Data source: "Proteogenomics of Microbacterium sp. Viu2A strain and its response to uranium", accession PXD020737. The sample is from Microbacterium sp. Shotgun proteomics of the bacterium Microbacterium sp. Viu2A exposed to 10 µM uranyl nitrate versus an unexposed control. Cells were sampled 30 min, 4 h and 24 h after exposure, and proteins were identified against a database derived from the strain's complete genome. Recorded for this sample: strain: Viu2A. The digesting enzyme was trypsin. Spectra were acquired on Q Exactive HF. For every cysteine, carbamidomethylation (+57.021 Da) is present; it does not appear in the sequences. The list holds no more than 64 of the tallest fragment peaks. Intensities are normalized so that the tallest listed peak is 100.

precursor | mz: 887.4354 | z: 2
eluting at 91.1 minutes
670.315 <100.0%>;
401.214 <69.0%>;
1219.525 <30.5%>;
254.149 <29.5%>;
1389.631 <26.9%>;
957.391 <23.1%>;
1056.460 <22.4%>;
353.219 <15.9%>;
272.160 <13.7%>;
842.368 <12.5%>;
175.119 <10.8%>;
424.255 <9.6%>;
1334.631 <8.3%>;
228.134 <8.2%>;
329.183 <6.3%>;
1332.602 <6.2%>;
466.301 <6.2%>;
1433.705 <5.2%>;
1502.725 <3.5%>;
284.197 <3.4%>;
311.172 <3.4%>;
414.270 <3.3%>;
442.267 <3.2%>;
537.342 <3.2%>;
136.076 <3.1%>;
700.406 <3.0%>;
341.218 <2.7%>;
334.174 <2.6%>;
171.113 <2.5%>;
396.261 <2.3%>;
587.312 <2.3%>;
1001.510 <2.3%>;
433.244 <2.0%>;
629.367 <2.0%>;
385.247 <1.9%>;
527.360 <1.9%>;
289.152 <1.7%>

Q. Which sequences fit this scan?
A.
1. ASIIGLYVDGDPGDPER (prob. 99%)

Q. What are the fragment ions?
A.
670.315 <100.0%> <y6>;
401.214 <69.0%> <y3>;
1219.525 <30.5%> <y11>;
254.149 <29.5%> <b3-H2O>;
1389.631 <26.9%> <y13>;
957.391 <23.1%> <y9>;
1056.460 <22.4%> <y10>;
353.219 <15.9%> <n/a>;
272.160 <13.7%> <b3>;
842.368 <12.5%> <y8>;
175.119 <10.8%> <y1>;
424.255 <9.6%> <b5-H2O>;
1334.631 <8.3%> <n/a>;
228.134 <8.2%> <n/a>;
329.183 <6.3%> <n/a>;
1332.602 <6.2%> <y12>;
466.301 <6.2%> <n/a>;
1433.705 <5.2%> <n/a>;
1502.725 <3.5%> <y14>;
284.197 <3.4%> <IIG internal>;
311.172 <3.4%> <n/a>;
414.270 <3.3%> <a5>;
442.267 <3.2%> <b5>;
537.342 <3.2%> <b6-H2O>;
136.076 <3.1%> <imm. Y>;
700.406 <3.0%> <b7-H2O>;
341.218 <2.7%> <n/a>;
334.174 <2.6%> <GLY internal>;
171.113 <2.5%> <IG internal>;
396.261 <2.3%> <n/a>;
587.312 <2.3%> <n/a>;
1001.510 <2.3%> <n/a>;
433.244 <2.0%> <GLYV internal>;
629.367 <2.0%> <n/a>;
385.247 <1.9%> <b4>;
527.360 <1.9%> <n/a>;
289.152 <1.7%> <n/a>

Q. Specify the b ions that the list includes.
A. b3, b4 and b5.